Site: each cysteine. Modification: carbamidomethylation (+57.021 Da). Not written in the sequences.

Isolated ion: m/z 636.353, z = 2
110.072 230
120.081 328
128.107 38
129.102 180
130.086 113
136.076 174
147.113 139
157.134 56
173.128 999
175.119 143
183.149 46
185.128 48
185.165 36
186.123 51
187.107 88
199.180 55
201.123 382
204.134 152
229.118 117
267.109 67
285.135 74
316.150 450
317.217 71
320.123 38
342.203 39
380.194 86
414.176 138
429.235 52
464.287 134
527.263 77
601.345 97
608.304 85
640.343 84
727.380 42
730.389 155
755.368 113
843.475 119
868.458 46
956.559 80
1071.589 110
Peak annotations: 147.113: y1 +K; 204.134: y2 +G; 317.217: y3 +L; 464.287: y4 +F; 601.345: y5 +H; 730.389: y6 +E; 843.475: y7 +I; 956.559: y8 +L; 1071.589: y9 +D; 201.123: b2 +SL; 316.150: b3 +D; 429.235: b4 +L; 129.102: y1-H2O; 130.086: y1-NH3; 186.123: y2-H2O; 187.107: y2-NH3; 173.128: a2; 229.118: LD internal; 267.109: EH internal; 285.135: HF internal; 342.203: LDL internal; 380.194: IEH internal; 414.176: EHF internal; 527.263: IEHF internal; 110.072: imm(H); 120.081: imm(F)
Sequence: SLDLIEHFLGK, firm
Modified residues: none | Elemental formula: C59H94N14O17 | Theoretical neutral mass: 1270.6921 Da | Precursor neutral mass: 1270.691 Da | Order not shown by the fragments: S1-L2

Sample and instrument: Species in the dataset: Spodoptera frugiperda and Trichoplusia ni. The proteins had been digested by trypsin. These are deconvoluted peaks, so an ion of higher charge, the precursor included, can appear at its 1+ m/z.